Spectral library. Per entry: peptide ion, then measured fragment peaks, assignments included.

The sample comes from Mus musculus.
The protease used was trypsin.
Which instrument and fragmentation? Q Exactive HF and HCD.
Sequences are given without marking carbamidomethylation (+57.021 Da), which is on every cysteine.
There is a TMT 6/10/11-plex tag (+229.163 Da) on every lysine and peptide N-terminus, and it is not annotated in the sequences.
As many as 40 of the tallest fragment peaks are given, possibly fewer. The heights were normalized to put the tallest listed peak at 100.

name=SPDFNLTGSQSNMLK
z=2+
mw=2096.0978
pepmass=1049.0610
173.150/8
176.160/7
186.153/3
188.160/7
188.166/2
213.087/9 "PD internal"
230.171/100 "tag ion"
230.177/13
287.192/4
289.207/26 "a1+"
301.421/11
301.432/8
317.202/36 "b1+"
360.156/3 "PDF internal"
376.275/30 "y1+"
474.199/6 "PDFN internal"
489.360/14 "y2+"
529.282/42 "b3+"
587.282/2 "PDFNL internal"
620.400/9 "y3+"
676.350/6 "b4+"
724.202/6
734.443/3 "y4+"
762.399/2 "a5+"
763.404/3
790.394/16 "b5+"
821.475/2 "y5+"
822.479/2
875.480/3 "a6+"
876.483/3
903.478/3 "b6+"
904.480/9
1005.525/3
1037.572/2
1093.584/9 "y8+"
1149.575/2
1194.633/2 "y9+"
1195.638/3 "y9+ M+1"
1478.709/2
1940.977/2
//
Chance of being right: 0.99

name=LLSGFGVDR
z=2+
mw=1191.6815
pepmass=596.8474
120.081/29 "immonium F"
136.076/16
158.056/9
158.092/13 "y1-NH3+"
159.092/16
173.149/4
175.119/86 "y1+"
186.153/9
188.160/4
230.170/100 "tag ion"
230.176/6
246.939/5
248.181/33
273.119/14 "y2-NH3+"
301.428/31
315.259/26 "a1+"
317.202/5
343.254/35 "b1+"
349.151/3 "SGFG internal"
376.276/16
429.210/4 "y4-NH3+"
456.338/12 "b2+"
489.361/4
543.370/15 "b3+"
576.278/4 "y5-NH3+"
593.303/4 "y5+"
600.392/22 "b4+"
650.327/4 "y6+"
719.465/9 "a5+"
725.752/9
725.784/4
737.357/11 "y7+"
747.460/11 "b5+"
804.480/24 "b6+"
850.441/15 "y8+"
878.482/4
963.524/5
1017.544/3
1035.558/21
1038.567/18
//
Chance of being right: 0.99

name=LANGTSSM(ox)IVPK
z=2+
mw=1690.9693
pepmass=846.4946
120.081/4
173.354/4
175.119/5
213.473/43
213.480/50
224.781/4
229.167/4
230.170/79 "tag ion"
240.156/4
248.181/39
256.061/4
301.425/36
315.260/14 "a1+"
337.964/4
343.254/24 "b1+"
376.275/14 "y1+"
386.204/4
414.291/9 "b2+"
473.328/100 "y2+"
513.196/5
528.336/7 "b3+"
572.395/7 "y3+"
585.358/6 "b4+"
590.873/4
612.840/4
626.094/4
640.112/4
686.404/9 "b5+"
773.436/5 "b6+"
860.467/6 "b7+"
943.503/15 "b8-CH4SO+"
1002.575/5
1018.808/4
1056.584/23 "b9-CH4SO+"
1083.195/5
1119.851/4
1387.926/4
1418.521/5
1542.729/5
1587.912/4
//
Chance of being right: 0.99

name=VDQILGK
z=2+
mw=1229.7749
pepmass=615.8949
136.076/4
173.150/5
175.119/5
175.157/2
176.160/7
186.153/4
188.160/8
230.170/100 "tag ion"
230.177/8
244.093/14 "DQ internal"
248.181/15
248.188/3
301.243/23 "a1+"
301.423/7
313.244/2
323.909/10
329.238/18 "b1+"
357.176/4 "DQI internal"
372.281/4
376.275/15 "y1+"
433.297/35 "y2+"
444.265/55 "b2+"
461.292/6
477.851/8
544.330/11 "a3+"
546.382/28 "y3+"
572.325/45 "b3+"
657.414/13 "a4+"
659.466/7 "y4+"
685.408/19 "b4+"
725.794/2
770.497/10 "y5-NH3+"
787.525/7 "y5+"
798.493/9 "b5+"
855.514/2 "b6+"
902.553/12 "y6+"
1001.619/2
1072.659/12
1073.658/15
1075.665/10
//
Chance of being right: 0.99

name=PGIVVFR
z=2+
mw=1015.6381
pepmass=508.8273
120.081/53 "immonium F"
155.081/18
158.092/30 "y1-NH3+"
175.119/100 "y1+"
186.153/11
188.160/23
190.097/20
213.440/22
219.149/9
230.170/86 "tag ion"
230.176/8
240.171/8
248.181/10
268.165/20
270.181/8 "GIV internal"
305.161/34 "y2-NH3+"
311.207/10
314.218/8
322.187/13 "y2+"
339.239/12
361.211/7
367.234/17
384.244/25 "b2+"
410.276/10
421.256/9 "y3+"
460.279/8
469.333/28 "a3+"
497.328/96 "b3+"
520.324/12 "y4+"
568.401/15 "a4+"
596.397/78 "b4+"
690.429/13 "y6+"
695.465/20 "b5+"
787.483/27
841.493/17
844.503/10
858.519/44
859.520/45
861.529/26
862.528/27
//
Chance of being right: 0.99